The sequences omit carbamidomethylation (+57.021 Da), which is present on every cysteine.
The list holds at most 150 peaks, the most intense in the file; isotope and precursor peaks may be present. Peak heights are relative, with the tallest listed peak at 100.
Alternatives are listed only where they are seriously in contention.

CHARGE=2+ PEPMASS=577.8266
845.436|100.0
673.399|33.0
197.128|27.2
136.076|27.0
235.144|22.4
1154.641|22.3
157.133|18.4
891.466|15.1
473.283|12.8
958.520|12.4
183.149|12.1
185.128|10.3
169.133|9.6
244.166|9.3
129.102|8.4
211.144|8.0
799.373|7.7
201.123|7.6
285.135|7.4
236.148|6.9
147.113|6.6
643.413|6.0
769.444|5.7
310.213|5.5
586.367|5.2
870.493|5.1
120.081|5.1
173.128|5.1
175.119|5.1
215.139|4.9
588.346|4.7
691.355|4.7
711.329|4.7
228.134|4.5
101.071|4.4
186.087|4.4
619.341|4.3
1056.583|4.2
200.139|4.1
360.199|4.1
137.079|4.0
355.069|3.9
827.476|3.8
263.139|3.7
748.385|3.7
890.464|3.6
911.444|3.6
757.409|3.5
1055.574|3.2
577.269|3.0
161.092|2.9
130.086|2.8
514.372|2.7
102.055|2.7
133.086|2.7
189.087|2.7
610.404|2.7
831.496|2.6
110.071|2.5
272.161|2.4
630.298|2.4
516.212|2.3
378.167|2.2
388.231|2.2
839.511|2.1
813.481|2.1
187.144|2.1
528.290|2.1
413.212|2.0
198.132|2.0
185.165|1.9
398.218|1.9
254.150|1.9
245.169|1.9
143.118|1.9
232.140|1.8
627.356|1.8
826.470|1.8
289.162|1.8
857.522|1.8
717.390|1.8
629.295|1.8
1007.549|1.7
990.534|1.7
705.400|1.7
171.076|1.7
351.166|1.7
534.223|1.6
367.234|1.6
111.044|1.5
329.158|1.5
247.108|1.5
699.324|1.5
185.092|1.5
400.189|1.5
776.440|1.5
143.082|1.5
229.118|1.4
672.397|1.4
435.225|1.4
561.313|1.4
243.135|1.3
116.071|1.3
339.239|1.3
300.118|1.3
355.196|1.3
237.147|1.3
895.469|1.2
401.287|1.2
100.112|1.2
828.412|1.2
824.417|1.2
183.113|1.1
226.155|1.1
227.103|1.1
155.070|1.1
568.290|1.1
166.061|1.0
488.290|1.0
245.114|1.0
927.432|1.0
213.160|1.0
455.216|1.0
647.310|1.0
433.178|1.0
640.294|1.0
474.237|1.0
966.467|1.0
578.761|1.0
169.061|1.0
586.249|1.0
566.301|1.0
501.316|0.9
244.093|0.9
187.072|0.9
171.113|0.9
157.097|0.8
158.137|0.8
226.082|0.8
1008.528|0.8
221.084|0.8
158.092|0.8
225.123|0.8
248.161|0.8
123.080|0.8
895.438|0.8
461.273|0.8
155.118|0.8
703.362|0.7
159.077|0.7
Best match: VPIPESASNLK, probability 99%
PTMs: none; Chemical formula: C51H87N13O17; Theoretical neutral mass: 1153.6343 Da; Precursor error: +3.8 ppm; Matched intensity: 34%; Cleavages seen: 7 of 10; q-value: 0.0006; Protein match: Nuclear pore complex protein Nup188b (NbNup188b, W6JJ93); Location: 1125-1135; Measured neutral mass: 1153.639 Da; Residues the ladder does not order: S6-A7, S8-L10
Annotation:
immonium E 102.055
y1-H2O 129.102
y1-NH3 130.086
y1 147.113
a2 169.133
b2 197.128
b2 M+1 198.132
b3 310.213
y4 461.273
y10++ 528.290
PESASN internal 586.249
y6 619.341
y7 748.385
y8-NH3 828.412
y8 845.436
y9 958.520
b10-H2O 990.534
b10 1008.528
y10 1055.574
y10 M+1 1056.583
parent 1154.641

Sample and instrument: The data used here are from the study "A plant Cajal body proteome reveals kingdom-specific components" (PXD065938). Organism(s): Nicotiana benthamiana. Sample details: material: leaf nuclear fractions and isolated Cajal bodies; extract: fluorescence-activated sorted nuclei and particles, crosslink reversed; method: label-free, Orbitrap Exploris 480, top20 HCD; pooled peak list. Digested with trypsin. Note that fragments of known charge are reported as if singly charged.